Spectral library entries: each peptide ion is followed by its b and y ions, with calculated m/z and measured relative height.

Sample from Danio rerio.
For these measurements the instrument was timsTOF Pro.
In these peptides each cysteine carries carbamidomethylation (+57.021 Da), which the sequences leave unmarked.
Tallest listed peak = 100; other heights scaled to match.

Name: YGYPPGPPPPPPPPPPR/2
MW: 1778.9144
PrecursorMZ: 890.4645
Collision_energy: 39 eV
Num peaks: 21
221.09 88 b2
369.22 33 y3
384.16 63 b3
466.28 32 y4
481.21 48 b4
563.33 92 y5
578.26 88 b5
635.28 48 b6
660.38 38 y6
732.34 63 b7
757.44 47 y7
829.39 42 b8
854.49 53 y8
926.44 18 b9
951.54 52 y9
1023.49 17 b10
1048.59 18 y10
1120.55 18 b11
1145.65 62 y11
1202.67 35 y12
1299.72 100 y13

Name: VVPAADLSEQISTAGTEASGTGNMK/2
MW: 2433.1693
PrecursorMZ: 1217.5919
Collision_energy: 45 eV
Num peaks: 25
367.23 58 b4
392.20 12 y3
438.27 30 b5
449.22 97 y4
550.27 43 y5
553.30 18 b6
607.29 55 y6
666.38 50 b7
694.32 100 y7
753.41 53 b8
765.36 97 y8
882.46 27 b9
894.40 26 y9
995.45 34 y10
1010.52 82 b10
1052.47 58 y11
1123.50 54 y12
1123.60 14 b11
1210.63 35 b12
1224.55 14 y13
1311.58 12 y14
1311.68 53 b13
1382.72 12 b14
1552.73 42 y16
1669.83 27 b17

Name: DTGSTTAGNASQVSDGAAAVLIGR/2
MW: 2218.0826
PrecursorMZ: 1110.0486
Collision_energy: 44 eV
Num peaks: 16
232.14 76 y2
345.22 47 y3
361.14 51 b4
458.31 76 y4
557.38 98 y5
563.23 87 b6
628.41 58 y6
634.27 84 b7
691.29 69 b8
699.45 69 y7
770.49 44 y8
805.33 49 b9
827.51 73 y9
876.37 64 b10
942.54 100 y10
1029.57 64 y11

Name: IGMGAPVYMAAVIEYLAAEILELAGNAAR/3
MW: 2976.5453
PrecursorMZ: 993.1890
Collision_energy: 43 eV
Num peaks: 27
246.16 8 y2
302.15 3 b3
317.19 16 y3
359.17 11 b4
430.21 18 b5
431.24 34 y4
457.76 17 y9^2
488.26 100 y5
559.29 45 y6
578.82 12 y11^2
626.33 8 b7
672.38 27 y7
706.40 4 y14^2
789.40 10 b8
801.42 34 y8
914.51 17 y9
920.44 3 b9
991.47 6 b10
994.05 8 y19^2
1027.59 6 y10
1062.51 5 b11
1156.63 6 y11
1161.58 3 b12
1227.67 3 y12
1274.68 6 y24^2
1298.71 3 y13
1403.71 6 b14

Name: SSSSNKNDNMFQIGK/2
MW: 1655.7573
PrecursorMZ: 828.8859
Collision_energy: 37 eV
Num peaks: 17
204.13 38 y2
262.10 17 b3
317.22 88 y3
445.28 29 y4
463.18 62 b5
591.27 100 b6
592.35 92 y5
705.32 71 b7
723.39 34 y6
820.34 43 b8
837.43 15 y7
934.39 43 b9
952.46 77 y8
1065.43 20 b10
1066.50 26 y9
1194.59 28 y10
1212.49 52 b11